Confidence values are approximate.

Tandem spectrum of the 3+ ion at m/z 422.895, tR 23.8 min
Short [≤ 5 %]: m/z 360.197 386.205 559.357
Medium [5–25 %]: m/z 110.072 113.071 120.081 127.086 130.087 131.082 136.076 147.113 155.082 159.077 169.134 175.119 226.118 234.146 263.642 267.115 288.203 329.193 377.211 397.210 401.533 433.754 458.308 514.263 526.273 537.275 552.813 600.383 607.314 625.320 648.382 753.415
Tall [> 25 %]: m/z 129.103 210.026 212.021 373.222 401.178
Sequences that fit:
1) REDIKEVYSK (99%)
Formula: C55H91N15O19
Monoisotopic mass: 1265.6616 Da
Explained intensity: 41%
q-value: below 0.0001
Observed mass: 1265.663 Da
Assigned peaks:
  129.103 y1-H2O+
  130.087 y1-NH3+
  136.076 imm Y
  147.113 y1+
  234.146 y2+
  377.211 y6++
  386.205 b6++
  397.210 y3+
  401.178 b3+
  433.754 y7++
  514.263 b4+
  607.314 y5-H2O+
  625.320 y5+
  753.415 y6+

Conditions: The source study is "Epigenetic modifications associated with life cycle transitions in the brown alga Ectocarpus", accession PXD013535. The sample derives from Ectocarpus siliculosus. Histones acid-extracted from isolated nuclei, TCA-precipitated, separated on 14% SDS-PAGE; bands excised and digested with trypsin/LysC (or chymotrypsin, ArgC, elastase); nanoLC-MS/MS on Q Exactive HF-X or TripleTOF 6600, Mascot search. Sample conditions: strain: Ec32; material: histones from isolated nuclei; extract: acid-extracted histones, SDS-PAGE gel band, protease digest. The proteins were cleaved with trypsin. Acquisition details: instrument Q Exactive HF-X, fragmentation HCD.